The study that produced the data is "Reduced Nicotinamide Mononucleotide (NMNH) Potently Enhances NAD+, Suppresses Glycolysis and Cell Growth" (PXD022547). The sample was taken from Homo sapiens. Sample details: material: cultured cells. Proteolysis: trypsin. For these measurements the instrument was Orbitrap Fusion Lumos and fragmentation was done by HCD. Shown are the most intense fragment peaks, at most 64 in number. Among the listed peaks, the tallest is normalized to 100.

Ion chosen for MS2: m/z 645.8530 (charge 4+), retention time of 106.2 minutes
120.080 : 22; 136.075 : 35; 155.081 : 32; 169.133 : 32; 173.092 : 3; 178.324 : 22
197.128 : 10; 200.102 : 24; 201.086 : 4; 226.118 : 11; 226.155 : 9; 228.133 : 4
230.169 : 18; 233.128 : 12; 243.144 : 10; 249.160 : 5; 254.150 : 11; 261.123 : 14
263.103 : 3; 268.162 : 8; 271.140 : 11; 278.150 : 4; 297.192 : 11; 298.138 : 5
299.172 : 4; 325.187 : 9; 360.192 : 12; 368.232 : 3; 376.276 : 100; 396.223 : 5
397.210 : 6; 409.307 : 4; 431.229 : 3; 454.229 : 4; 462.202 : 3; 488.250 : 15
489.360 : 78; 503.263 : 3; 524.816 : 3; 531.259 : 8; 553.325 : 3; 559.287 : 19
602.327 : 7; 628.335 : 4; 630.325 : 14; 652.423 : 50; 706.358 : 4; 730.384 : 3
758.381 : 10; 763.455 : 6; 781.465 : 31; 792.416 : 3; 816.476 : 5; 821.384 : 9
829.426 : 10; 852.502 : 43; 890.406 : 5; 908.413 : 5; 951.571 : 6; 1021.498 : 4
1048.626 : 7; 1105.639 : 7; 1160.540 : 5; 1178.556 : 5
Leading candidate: AGAAPYVQAFDSLLAGPVAEYLK[TMT6plex]
Assignment confidence: secure
Modified residues: a TMT 6/10/11-plex tag on K23
Calculated mass: 2579.3838 Da
Cleavages seen: 15 of 22
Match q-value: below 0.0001
Protein match: Adenylyl cyclase-associated protein 1 (CAP1, Q01518)
Location: 38-60
Species: Homo sapiens
Precursor neutral mass: 2579.383 Da
Peak assignments: 120.08 -> immonium F, 136.08 -> immonium Y, 155.08 -> GP internal, 169.13 -> PV-CO internal, 173.09 -> AE-CO internal, 197.13 -> PV internal, 200.10 -> b3, 201.09 -> AE internal, 226.12 -> AGP internal, 228.13 -> VQ internal, 230.17 -> tag ion, 233.13 -> PY-CO internal, 243.14 -> a4, 254.15 -> GPV internal, 261.12 -> PY internal, 263.10 -> FD internal, 271.14 -> b4, 299.17 -> VQA internal, 325.19 -> AGPV internal, 360.19 -> PYV internal, 376.28 -> y1, 397.21 -> PVAE internal, 431.23 -> APYV internal, 488.25 -> PYVQ internal, 489.36 -> y2, 503.26 -> a6, 524.82 -> y7^2, 531.26 -> b6, 553.33 -> y8^2, 559.29 -> PYVQA internal, 602.33 -> a7, 630.33 -> b7, 652.42 -> y3, 706.36 -> PYVQAF internal, 730.38 -> a8, 758.38 -> b8, 763.46 -> y4-H2O, 781.47 -> y4, 829.43 -> b9, 852.50 -> y5, 951.57 -> y6, 1048.63 -> y7, 1105.64 -> y8, 1160.54 -> b12-H2O, 1178.56 -> b12